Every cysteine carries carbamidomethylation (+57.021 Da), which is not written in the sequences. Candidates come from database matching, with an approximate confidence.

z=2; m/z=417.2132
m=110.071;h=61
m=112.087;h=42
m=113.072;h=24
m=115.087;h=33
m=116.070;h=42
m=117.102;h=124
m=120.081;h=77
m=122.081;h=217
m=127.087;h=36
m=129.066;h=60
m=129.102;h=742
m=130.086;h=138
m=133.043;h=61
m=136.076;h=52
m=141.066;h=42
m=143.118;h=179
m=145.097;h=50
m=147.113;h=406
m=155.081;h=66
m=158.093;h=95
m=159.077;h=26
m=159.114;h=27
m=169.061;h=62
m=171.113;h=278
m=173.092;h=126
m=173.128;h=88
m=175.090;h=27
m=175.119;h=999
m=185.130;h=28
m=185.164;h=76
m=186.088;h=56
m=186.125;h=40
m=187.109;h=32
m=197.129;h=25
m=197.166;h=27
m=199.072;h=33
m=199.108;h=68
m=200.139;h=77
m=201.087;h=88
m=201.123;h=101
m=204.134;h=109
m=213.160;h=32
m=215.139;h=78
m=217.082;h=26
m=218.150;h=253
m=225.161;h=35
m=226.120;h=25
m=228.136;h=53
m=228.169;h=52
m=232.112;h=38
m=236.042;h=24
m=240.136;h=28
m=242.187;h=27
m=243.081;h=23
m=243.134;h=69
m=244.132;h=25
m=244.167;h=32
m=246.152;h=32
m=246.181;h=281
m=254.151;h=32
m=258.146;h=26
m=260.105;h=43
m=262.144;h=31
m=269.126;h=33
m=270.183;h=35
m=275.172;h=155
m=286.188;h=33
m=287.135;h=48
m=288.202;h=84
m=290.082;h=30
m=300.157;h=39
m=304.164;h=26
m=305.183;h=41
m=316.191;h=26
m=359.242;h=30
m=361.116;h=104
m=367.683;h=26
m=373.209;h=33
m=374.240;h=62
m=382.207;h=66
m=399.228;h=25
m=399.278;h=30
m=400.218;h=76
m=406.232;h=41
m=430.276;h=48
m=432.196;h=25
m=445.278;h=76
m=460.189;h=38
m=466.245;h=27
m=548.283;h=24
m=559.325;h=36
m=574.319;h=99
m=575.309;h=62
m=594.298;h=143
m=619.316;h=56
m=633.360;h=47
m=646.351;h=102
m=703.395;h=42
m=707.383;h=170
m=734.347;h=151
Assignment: VCEAVAGK 99%
Mods: only the fixed ones | Monoisotopic mass: 832.4113 Da | Share of listed intensity explained: 27% | Bond coverage: 7 of 7 | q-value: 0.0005 | Observed mass: 832.412 Da
Peak annotations: 147.113: y1, 204.134: y2, 275.172: y3, 374.240: y4, 445.278: y5, 574.319: y6, 734.347: y7, 367.683: y7^2+, 260.105: b2, 460.189: b4, 129.102: y1-H2O, 130.086: y1-NH3, 186.125: y2-H2O, 187.109: y2-NH3, 258.146: y3-NH3, 232.112: a2, 133.043: immonium C(cam)

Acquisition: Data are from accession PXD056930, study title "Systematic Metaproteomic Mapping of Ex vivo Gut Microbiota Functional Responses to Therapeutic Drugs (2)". Sample conditions: organism: human gut metagenome; material: feces (ex vivo cultured gut microbiota). Digestion of the proteins employed trypsin. The spectra come from Orbitrap Exploris 480, and fragmentation was by HCD.